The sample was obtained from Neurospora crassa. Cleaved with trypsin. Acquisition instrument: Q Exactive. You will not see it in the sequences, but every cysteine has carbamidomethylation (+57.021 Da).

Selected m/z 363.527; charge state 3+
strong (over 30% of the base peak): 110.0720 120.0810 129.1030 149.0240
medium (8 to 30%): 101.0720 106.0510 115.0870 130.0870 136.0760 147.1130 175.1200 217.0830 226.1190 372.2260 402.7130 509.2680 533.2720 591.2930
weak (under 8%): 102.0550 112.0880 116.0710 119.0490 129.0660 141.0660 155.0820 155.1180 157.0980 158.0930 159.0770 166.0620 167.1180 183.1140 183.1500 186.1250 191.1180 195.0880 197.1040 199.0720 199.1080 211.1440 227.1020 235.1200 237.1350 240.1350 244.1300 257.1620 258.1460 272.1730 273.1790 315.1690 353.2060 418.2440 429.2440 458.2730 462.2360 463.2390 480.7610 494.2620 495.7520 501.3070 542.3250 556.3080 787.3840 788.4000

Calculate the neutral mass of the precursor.
Subtract 1.00728 from the m/z and multiply the result by 3: 1087.559 Da.

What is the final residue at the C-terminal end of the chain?
K (lysine).

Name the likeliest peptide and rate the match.
AFKADPSPQK
Conf.: confident

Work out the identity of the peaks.
147.1130 = y1, 372.2260 = y3, 556.3080 = y5, 509.2680 = y9 2+, 418.2440 = b4, 533.2720 = b5, 129.1030 = y1-H2O, 130.0870 = y1-NH3, 257.1620 = y2-H2O, 258.1460 = y2-NH3, 191.1180 = a2, 101.0720 = immonium Q, 120.0810 = immonium F

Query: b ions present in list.
b4 and b5.